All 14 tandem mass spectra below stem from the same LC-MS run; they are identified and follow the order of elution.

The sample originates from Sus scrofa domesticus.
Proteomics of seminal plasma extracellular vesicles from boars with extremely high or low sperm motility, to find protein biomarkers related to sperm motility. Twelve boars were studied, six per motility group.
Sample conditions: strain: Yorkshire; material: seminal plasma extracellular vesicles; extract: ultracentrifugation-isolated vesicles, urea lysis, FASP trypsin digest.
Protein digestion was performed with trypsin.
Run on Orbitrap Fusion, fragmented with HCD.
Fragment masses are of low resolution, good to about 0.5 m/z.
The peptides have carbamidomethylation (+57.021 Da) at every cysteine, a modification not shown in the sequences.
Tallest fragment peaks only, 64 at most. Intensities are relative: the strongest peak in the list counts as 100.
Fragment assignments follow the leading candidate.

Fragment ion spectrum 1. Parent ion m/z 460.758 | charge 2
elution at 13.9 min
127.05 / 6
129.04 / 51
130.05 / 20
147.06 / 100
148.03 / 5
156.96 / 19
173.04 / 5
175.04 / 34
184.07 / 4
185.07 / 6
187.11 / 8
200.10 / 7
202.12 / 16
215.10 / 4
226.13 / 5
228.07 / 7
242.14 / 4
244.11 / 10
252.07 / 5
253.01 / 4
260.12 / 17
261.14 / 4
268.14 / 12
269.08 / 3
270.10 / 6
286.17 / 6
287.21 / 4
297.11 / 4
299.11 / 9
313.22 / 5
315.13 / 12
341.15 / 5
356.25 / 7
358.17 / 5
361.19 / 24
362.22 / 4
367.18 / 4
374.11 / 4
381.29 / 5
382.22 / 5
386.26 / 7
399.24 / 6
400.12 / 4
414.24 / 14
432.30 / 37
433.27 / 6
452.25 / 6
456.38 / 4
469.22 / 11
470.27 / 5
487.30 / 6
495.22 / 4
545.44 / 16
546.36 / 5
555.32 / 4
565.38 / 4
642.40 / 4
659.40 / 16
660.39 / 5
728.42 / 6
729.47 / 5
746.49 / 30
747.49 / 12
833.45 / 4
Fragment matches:
y2: 260.12
y3: 361.19
y4: 432.30
y5: 545.44
y6: 659.40
y7: 746.49
y8: 833.45
b2: 175.04
y1-H2O: 129.04
y2-H2O: 242.14
y4-H2O: 414.24
y6-NH3: 642.40
y7-H2O: 728.42
b2-H2O: 156.96
b3-H2O: 244.11
b4-H2O: 358.17
y1 or a2: 147.06
y3 13C: 362.22
y4 13C: 433.27
y5 13C: 546.36
y6 13C: 660.39
y7 13C: 747.49
Likeliest peptide: SSSNIATIK (prob. 0.99)
Mods: none; Elemental formula: C38H69N11O15; Monoisotopic mass: 919.4975 Da; Observed mass: 919.501 Da; Residues whose order the peaks leave open: I8-K9

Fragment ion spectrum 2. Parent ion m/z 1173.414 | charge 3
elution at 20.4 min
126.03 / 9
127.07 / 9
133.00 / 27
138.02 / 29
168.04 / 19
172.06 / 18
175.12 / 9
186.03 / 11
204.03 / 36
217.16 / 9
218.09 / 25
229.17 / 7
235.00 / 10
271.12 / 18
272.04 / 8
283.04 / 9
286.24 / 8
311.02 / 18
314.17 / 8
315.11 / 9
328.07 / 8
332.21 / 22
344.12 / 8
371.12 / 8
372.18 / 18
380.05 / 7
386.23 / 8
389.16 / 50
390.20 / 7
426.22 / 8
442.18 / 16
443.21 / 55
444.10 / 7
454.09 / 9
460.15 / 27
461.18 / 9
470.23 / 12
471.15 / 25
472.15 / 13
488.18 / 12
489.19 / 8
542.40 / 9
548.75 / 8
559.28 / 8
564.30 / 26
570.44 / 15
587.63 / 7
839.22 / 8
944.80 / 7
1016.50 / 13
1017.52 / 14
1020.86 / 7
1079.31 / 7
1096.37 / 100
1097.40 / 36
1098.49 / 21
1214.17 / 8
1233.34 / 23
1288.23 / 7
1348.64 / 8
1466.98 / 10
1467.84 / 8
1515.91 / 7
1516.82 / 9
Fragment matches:
y1: 175.12
y2²⁺: 168.04
y4: 564.30
y8: 1096.37
y8²⁺: 548.75
y9: 1233.34
y23²⁺: 1466.98
y24²⁺: 1515.91
b2: 218.09
b3: 332.21
b4: 389.16
b5: 488.18
y8-NH3: 1079.31
b3-H2O: 314.17
b3-NH3: 315.11
b4-H2O: 371.12
b4-NH3: 372.18
b5-H2O: 470.23
b5-NH3: 471.15
a1: 133.00
a6: 559.28
y6 or b15-H2O²⁺: 839.22
b4 13C: 390.20
y8 13C: 1097.40
Likeliest peptide: CGNGVVEDDEQCDCGSDCDIHPCCDQTCR (prob. 0.90)
Mods: only the fixed ones; Elemental formula: C129H200N44O58S7; Monoisotopic mass: 3517.2098 Da; Observed mass: 3517.220 Da; Residues whose order the peaks leave open: C1-G2, E7-I20, P22-D25, Q26-T27

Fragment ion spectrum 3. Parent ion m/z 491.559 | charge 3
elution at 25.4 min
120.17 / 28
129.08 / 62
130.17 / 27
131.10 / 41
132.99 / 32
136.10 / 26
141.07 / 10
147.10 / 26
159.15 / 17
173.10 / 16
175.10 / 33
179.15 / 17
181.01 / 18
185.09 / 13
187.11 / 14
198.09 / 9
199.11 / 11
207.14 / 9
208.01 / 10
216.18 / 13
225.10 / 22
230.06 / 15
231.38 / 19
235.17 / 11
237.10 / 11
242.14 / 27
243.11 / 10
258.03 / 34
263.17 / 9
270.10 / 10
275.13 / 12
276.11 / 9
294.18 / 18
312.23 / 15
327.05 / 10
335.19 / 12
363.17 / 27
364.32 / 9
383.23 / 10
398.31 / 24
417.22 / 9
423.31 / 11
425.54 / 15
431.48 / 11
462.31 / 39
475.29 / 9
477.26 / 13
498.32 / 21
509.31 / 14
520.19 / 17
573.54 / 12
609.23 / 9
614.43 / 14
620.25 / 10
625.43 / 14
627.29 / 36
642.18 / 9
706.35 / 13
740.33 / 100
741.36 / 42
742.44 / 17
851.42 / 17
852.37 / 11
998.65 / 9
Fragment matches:
y1: 147.10
y2: 294.18
y4: 462.31
y6: 706.35
b2: 216.18
b3: 363.17
b5: 620.25
y1-H2O: 129.08
b2-H2O: 198.09
b2-NH3: 199.11
a3: 335.19
immonium F: 120.17
b3 13C: 364.32
Likeliest peptide: KSFPCFDEPAM(+15.99)K (prob. 0.99)
Mods: oxidation on M11; Elemental formula: C65H97N15O20S2; Monoisotopic mass: 1471.6476 Da; Observed mass: 1471.655 Da; Residues whose order the peaks leave open: K1-S2, P4-C5, D7-E8, P9-A10

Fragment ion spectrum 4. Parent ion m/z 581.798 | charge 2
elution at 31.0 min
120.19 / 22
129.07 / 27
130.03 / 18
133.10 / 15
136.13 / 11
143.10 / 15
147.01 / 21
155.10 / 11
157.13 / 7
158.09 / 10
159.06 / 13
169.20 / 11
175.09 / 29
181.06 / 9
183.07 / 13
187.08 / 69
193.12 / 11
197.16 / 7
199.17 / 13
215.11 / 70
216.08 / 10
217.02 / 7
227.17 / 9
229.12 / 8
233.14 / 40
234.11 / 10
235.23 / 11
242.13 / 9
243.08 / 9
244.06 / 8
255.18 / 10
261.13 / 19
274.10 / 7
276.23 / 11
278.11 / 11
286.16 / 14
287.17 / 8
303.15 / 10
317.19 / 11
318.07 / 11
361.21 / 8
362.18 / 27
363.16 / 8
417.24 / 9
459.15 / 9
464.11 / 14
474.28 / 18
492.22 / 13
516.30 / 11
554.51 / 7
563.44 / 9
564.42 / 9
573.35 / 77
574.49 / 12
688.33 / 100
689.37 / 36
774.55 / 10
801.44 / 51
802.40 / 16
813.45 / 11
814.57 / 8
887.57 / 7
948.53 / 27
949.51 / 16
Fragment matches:
y1: 175.09
y2: 303.15
y4: 459.15
y5: 516.30
y6: 573.35
y7: 688.33
y8: 801.44
y9: 948.53
b2: 215.11
b3: 362.18
y1-H2O: 157.13
y1-NH3: 158.09
y2-NH3: 286.16
b2-H2O: 197.16
a2: 187.08
immonium F: 120.19
b3 13C: 363.16
y6 13C: 574.49
y7 13C: 689.37
y8 13C: 802.40
y9 13C: 949.51
Likeliest peptide: DVFIDGGGVQR (prob. 0.99)
Mods: none; Elemental formula: C50H79N15O17; Monoisotopic mass: 1161.5778 Da; Observed mass: 1161.581 Da; Residues whose order the peaks leave open: D1-V2, G8-V9

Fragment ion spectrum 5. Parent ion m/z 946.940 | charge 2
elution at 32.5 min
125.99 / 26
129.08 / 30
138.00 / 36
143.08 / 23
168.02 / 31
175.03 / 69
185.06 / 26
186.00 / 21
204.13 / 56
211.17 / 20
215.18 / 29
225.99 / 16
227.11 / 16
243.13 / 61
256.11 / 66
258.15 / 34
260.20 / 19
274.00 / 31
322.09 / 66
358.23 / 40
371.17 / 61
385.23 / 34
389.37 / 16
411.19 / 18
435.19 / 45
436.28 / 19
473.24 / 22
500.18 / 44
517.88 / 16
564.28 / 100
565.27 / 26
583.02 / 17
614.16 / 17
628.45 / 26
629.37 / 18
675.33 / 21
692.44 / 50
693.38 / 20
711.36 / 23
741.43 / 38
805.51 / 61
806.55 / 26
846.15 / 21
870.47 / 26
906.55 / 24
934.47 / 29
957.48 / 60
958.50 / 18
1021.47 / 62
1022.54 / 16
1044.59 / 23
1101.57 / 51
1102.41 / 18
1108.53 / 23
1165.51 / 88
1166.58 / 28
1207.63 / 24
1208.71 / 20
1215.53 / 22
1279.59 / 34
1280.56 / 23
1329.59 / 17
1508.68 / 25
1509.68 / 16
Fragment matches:
y1: 175.03
y2: 322.09
y3: 435.19
y4: 564.28
y5: 692.44
y6: 805.51
y7: 934.47
y8: 1021.47
y9: 1108.53
y10: 1165.51
y11: 1279.59
y13: 1508.68
b2: 143.08
b3: 256.11
b4: 385.23
b5: 500.18
b6: 614.16
b13: 1329.59
y5-NH3: 675.33
b2-NH3: 125.99
b7-NH3: 711.36
y4 13C: 565.27
y5 13C: 693.38
y6 13C: 806.55
y8 13C: 1022.54
y10 13C: 1166.58
y11 13C: 1280.56
y13 13C: 1509.68
Likeliest peptide: AALEDNNGSSELQEIM(+15.99)R (prob. 0.99)
Mods: oxidation on M16; Elemental formula: C75H125N23O32S; Monoisotopic mass: 1891.8582 Da; Observed mass: 1891.865 Da; Residues whose order the peaks leave open: none

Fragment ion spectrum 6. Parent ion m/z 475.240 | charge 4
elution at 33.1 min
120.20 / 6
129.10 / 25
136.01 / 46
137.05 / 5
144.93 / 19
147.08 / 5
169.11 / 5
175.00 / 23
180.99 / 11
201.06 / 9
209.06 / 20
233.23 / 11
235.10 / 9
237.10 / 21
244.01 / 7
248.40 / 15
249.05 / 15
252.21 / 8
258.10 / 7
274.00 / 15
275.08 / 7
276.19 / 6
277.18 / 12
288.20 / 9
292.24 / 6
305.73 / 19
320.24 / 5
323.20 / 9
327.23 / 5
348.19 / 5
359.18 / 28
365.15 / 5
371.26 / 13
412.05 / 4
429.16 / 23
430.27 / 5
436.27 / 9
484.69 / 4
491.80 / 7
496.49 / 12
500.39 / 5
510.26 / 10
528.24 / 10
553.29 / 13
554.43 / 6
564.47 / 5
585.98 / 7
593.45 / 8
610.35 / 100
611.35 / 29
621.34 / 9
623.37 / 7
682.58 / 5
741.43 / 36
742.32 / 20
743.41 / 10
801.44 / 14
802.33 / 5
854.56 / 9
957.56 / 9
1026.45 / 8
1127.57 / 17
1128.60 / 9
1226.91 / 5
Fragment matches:
y1: 175.00
y2: 288.20
y3: 359.18
y4: 496.49
y5: 553.29
y5²⁺: 277.18
y6: 610.35
y6²⁺: 305.73
y7: 741.43
y7²⁺: 371.26
y8: 854.56
y11: 1127.57
y11²⁺: 564.47
y13²⁺: 682.58
b3: 244.01
b2 or y2²⁺: 144.93
immonium Y: 136.01
y5 13C: 554.43
y6 13C: 611.35
y7 13C: 742.32
y11 13C: 1128.60
Likeliest peptide: SGVYQHVTGDLMGGHAIR (prob. 0.99)
Mods: none; Elemental formula: C81H128N26O25S; Monoisotopic mass: 1896.9265 Da; Observed mass: 1896.931 Da; Residues whose order the peaks leave open: S1-V3, Y4-Q5, H6-V7, T8-D10

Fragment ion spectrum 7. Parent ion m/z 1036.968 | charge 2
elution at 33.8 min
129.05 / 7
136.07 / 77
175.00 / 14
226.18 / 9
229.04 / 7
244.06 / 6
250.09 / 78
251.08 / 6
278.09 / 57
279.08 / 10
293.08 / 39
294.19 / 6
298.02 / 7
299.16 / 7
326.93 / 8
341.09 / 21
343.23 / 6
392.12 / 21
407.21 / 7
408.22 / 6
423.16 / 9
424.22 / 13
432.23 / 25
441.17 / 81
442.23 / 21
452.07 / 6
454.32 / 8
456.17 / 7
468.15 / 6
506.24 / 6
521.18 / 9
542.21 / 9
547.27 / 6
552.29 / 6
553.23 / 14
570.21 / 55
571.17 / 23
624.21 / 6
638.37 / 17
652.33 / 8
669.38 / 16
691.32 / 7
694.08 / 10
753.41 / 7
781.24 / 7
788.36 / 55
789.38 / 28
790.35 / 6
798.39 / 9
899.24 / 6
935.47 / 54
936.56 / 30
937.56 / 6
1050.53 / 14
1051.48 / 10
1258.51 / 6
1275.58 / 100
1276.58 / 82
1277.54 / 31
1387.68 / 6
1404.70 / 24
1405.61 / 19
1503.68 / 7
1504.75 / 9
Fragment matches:
y1: 175.00
y3: 432.23
y4: 547.27
y6: 691.32
y7: 788.36
y8: 935.47
y8²⁺: 468.15
y9: 1050.53
y11: 1275.58
y11²⁺: 638.37
y12: 1404.70
y13: 1503.68
b2: 278.09
b3: 441.17
b4: 570.21
b5: 669.38
b6: 798.39
y11-NH3: 1258.51
y12-NH3: 1387.68
b3-H2O: 423.16
b3-NH3: 424.22
b4-H2O: 552.29
b4-NH3: 553.23
b5-NH3: 652.33
b6-NH3: 781.24
a2: 250.09
a4: 542.21
immonium Y: 136.07
b3 13C: 442.23
b4 13C: 571.17
y7 13C: 789.38
y8 13C: 936.56
y9 13C: 1051.48
y11 13C: 1276.58
y12 13C: 1405.61
Likeliest peptide: NYYEVEPQDFPGSDKER (prob. 0.99)
Mods: none; Elemental formula: C91H129N23O33; Monoisotopic mass: 2071.9123 Da; Observed mass: 2071.921 Da; Residues whose order the peaks leave open: N1-Y2, P7-Q8, G12-S13, K15-E16

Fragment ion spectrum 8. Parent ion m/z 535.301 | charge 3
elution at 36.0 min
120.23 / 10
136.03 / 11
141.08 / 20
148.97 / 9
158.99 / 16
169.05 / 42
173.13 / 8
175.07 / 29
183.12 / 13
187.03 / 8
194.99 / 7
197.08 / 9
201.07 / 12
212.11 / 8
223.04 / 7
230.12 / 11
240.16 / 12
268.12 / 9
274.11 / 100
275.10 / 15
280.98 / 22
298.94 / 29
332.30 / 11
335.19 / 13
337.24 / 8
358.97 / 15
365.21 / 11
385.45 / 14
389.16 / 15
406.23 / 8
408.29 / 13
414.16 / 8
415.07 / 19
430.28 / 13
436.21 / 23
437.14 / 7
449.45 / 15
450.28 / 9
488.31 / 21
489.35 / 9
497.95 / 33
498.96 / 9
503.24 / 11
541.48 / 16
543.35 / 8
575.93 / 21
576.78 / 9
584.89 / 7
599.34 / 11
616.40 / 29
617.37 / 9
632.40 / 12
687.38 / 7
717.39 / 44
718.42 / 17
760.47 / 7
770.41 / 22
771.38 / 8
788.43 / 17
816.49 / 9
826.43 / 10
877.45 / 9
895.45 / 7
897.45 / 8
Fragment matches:
y1: 175.07
y2: 274.11
y3: 389.16
y3²⁺: 194.99
y4: 488.31
y5: 616.40
y6: 717.39
y7: 816.49
y11²⁺: 584.89
b2: 169.05
b3: 240.16
b4: 337.24
b5: 436.21
b8: 687.38
b9: 788.43
b3-NH3: 223.04
b8-H2O²⁺: 335.19
b9-H2O: 770.41
a2: 141.08
a3: 212.11
b13-H2O²⁺ or y5-NH3: 599.34
b5 13C: 437.14
y4 13C: 489.35
y5 13C: 617.37
b9-H2O 13C: 771.38
Likeliest peptide: APAPVPPGTVTQVDVR (prob. 0.99)
Mods: none; Elemental formula: C71H118N20O22; Monoisotopic mass: 1602.8730 Da; Observed mass: 1602.881 Da; Residues whose order the peaks leave open: A1-P2, P6-G8

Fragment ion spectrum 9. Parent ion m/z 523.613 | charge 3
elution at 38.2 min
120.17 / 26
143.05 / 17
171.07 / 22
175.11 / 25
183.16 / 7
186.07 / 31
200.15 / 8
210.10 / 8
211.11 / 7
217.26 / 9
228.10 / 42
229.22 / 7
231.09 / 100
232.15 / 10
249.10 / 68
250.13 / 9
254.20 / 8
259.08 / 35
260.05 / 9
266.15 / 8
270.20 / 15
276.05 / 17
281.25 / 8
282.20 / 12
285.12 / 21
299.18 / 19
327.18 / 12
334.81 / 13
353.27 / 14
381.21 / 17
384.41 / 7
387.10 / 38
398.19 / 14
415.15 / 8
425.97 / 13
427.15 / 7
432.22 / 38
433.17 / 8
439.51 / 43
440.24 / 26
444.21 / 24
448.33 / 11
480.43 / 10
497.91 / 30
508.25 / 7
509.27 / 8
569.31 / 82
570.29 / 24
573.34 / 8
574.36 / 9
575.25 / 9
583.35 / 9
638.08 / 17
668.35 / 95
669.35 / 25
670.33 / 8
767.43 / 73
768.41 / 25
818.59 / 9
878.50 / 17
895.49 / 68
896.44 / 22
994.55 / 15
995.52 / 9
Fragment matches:
y1: 175.11
y3: 432.22
y4: 569.31
y4²⁺: 285.12
y5: 668.35
y5²⁺: 334.81
y6: 767.43
y6²⁺: 384.41
y7: 895.49
y7²⁺: 448.33
y8: 994.55
y8²⁺: 497.91
y3-NH3: 415.15
y7-NH3: 878.50
b2-H2O: 259.08
b3-H2O: 387.10
b4-H2O: 444.21
a2: 249.10
immonium F: 120.17
y3 13C: 433.17
y4 13C: 570.29
y5 13C: 669.35
y6 13C: 768.41
y7 13C: 896.44
y8 13C: 995.52
Likeliest peptide: EFQGLVQVVHQER (prob. 0.99)
Mods: none; Elemental formula: C69H109N21O21; Monoisotopic mass: 1567.8107 Da; Observed mass: 1567.817 Da; Residues whose order the peaks leave open: E1-L5, Q11-E12

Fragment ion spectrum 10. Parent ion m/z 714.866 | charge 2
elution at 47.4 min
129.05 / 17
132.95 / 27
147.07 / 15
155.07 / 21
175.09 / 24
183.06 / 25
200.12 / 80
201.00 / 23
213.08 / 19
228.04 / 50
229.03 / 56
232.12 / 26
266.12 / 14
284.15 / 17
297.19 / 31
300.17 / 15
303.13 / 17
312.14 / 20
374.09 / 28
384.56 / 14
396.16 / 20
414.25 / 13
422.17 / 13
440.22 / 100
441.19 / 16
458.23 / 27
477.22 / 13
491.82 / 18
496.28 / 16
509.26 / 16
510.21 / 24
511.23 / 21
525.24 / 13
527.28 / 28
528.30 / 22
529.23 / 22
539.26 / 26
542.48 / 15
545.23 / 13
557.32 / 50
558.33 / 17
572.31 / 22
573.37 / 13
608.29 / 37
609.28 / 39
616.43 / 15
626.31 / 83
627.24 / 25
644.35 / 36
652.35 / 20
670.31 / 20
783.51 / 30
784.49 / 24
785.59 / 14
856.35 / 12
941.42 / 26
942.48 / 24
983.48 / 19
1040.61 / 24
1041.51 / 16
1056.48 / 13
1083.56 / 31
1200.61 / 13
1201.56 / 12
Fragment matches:
y2: 229.03
b2: 228.04
b4: 458.23
b5: 545.23
b6: 644.35
b8: 856.35
b12: 1200.61
y7-H2O: 670.31
b3-NH3: 312.14
b4-H2O: 440.22
b5-H2O: 527.28
b6-H2O: 626.31
b10-NH3: 983.48
b11-H2O: 1083.56
a2: 200.12
a6: 616.43
Likeliest peptide: QVTESVPDSGTVLP (prob. 0.90)
Mods: none; Elemental formula: C61H101N15O24; Monoisotopic mass: 1427.7144 Da; Observed mass: 1427.717 Da; Residues whose order the peaks leave open: Q1-V2, T3-E4, P7-D8, S9-V12, L13-P14

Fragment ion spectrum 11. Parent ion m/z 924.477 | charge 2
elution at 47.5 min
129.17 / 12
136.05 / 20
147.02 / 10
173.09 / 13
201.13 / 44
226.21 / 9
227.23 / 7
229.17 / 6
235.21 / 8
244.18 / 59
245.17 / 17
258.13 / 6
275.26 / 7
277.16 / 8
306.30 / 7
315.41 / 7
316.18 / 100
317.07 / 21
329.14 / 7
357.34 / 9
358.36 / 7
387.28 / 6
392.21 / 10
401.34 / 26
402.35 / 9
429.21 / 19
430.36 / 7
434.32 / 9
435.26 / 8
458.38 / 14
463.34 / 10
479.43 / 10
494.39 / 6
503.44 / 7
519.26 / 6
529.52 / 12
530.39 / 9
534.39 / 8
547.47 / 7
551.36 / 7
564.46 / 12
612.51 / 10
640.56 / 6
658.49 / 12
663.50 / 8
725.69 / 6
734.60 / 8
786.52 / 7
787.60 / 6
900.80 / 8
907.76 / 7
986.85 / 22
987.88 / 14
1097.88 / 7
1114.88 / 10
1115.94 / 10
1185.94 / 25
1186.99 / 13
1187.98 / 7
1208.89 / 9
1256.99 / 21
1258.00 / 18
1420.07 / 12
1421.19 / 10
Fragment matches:
y1: 147.02
y2: 244.18
y3: 357.34
y4: 458.38
y5: 529.52
y6: 658.49
y7: 786.52
y9: 986.85
y10: 1114.88
y11: 1185.94
y12: 1256.99
y13: 1420.07
b2: 201.13
b3: 316.18
b4: 429.21
b6: 663.50
b7: 734.60
y1-H2O: 129.17
y2-H2O: 226.21
y6-H2O: 640.56
y10-NH3: 1097.88
a2: 173.09
a4: 401.34
a5: 564.46
immonium Y: 136.05
b4 13C: 430.36
y9 13C: 987.88
y11 13C: 1186.99
y12 13C: 1258.00
y13 13C: 1421.19
Likeliest peptide: AEDIYAAQSLQEATLPK (prob. 0.99)
Mods: none; Elemental formula: C81H130N20O29; Monoisotopic mass: 1846.9313 Da; Observed mass: 1846.939 Da; Residues whose order the peaks leave open: A1-E2, S9-L10

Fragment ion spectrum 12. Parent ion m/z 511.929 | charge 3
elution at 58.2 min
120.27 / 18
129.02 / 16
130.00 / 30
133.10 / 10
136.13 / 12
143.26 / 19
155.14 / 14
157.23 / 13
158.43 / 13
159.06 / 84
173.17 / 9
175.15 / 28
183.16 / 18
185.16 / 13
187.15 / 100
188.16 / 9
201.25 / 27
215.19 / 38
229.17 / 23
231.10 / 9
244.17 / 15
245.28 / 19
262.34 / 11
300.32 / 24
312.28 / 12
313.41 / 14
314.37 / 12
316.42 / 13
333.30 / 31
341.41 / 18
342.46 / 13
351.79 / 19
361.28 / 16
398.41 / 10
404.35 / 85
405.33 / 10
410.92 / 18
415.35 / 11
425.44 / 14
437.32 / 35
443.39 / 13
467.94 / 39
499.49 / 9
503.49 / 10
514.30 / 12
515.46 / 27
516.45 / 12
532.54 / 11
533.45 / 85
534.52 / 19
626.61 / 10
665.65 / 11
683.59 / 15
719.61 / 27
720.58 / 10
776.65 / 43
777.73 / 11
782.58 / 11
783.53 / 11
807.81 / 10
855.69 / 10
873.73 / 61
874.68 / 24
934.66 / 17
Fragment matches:
y1: 175.15
y2: 262.34
y3: 333.30
y4: 404.35
y5: 533.45
y6: 719.61
y7: 776.65
y8: 873.73
y8²⁺: 437.32
b2: 215.19
b4: 443.39
b5: 514.30
y1-H2O: 157.23
y2-NH3: 245.28
b4-H2O: 425.44
a2: 187.15
immonium F: 120.27
immonium W: 159.06
y4 13C: 405.33
y5 13C: 534.52
y6 13C: 720.58
y7 13C: 777.73
y8 13C: 874.68
Likeliest peptide: TLVEAFPGWEAASR (prob. 0.99)
Mods: none; Elemental formula: C70H104N18O21; Monoisotopic mass: 1532.7623 Da; Observed mass: 1532.765 Da; Residues whose order the peaks leave open: T1-L2, V3-E4

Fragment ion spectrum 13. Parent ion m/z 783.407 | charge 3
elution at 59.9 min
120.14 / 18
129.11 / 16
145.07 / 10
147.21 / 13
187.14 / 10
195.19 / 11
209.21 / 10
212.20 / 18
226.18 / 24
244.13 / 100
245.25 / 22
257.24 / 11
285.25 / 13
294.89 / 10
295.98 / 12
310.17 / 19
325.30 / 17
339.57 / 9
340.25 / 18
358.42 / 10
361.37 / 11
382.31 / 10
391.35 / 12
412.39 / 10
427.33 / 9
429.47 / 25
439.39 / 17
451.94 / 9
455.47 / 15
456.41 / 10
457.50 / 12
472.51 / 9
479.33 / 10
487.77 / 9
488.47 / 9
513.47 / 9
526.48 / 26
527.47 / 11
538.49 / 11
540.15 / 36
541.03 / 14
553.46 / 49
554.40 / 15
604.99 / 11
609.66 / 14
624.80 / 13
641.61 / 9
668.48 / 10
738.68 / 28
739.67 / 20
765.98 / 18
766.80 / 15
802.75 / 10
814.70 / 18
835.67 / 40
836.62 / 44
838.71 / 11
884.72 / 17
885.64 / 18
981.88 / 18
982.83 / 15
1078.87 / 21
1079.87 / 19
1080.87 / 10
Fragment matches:
y1: 147.21
y5: 553.46
y8: 884.72
y9: 981.88
y10: 1078.87
y10²⁺: 540.15
b5: 358.42
b6: 457.50
b8: 668.48
b10: 838.71
b5-H2O: 340.25
y2 or b3: 244.13
b6-H2O or y4-NH3: 439.39
immonium F: 120.14
Likeliest peptide: ATAGGVPNIGFVGEPPPYAPPDPK (prob. 0.99)
Mods: none; Elemental formula: C109H162N26O32; Monoisotopic mass: 2347.1848 Da; Observed mass: 2347.199 Da; Residues whose order the peaks leave open: A1-G5, P7-N8, I9-G10, F11-E14, P17-A19, P20-P23

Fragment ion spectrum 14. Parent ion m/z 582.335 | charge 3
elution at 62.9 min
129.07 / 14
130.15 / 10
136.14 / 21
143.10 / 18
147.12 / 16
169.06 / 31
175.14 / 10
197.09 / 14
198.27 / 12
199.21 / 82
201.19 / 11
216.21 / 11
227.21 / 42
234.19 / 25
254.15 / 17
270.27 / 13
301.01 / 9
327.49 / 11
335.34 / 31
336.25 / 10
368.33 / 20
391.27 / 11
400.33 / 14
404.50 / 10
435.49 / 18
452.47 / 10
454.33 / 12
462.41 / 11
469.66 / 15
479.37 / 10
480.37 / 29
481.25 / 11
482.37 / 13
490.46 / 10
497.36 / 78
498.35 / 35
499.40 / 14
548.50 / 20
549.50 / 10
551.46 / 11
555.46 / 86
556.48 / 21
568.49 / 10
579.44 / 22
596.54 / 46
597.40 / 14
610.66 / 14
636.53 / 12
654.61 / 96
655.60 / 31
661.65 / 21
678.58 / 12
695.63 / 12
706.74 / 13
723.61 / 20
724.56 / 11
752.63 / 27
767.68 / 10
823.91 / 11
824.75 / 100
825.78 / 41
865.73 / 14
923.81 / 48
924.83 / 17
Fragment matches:
y1: 147.12
y2: 234.19
y3: 335.34
y5: 555.46
y6: 654.61
y7: 767.68
y8: 824.75
y9: 923.81
b2: 227.21
b7: 723.61
y6-H2O: 636.53
a2: 199.21
b9-H2O²⁺ or a5: 452.47
y9²⁺ or b5-H2O: 462.41
b5 or y4-H2O: 480.37
immonium Y: 136.14
y5 13C: 556.48
y6 13C: 655.60
b7 13C: 724.56
y8 13C: 825.78
y9 13C: 924.83
Likeliest peptide: ILPVGNEVVGIVGYTSK (prob. 0.99)
Mods: none; Elemental formula: C80H133N19O24; Monoisotopic mass: 1743.9771 Da; Observed mass: 1743.983 Da; Residues whose order the peaks leave open: P3-E7, G13-Y14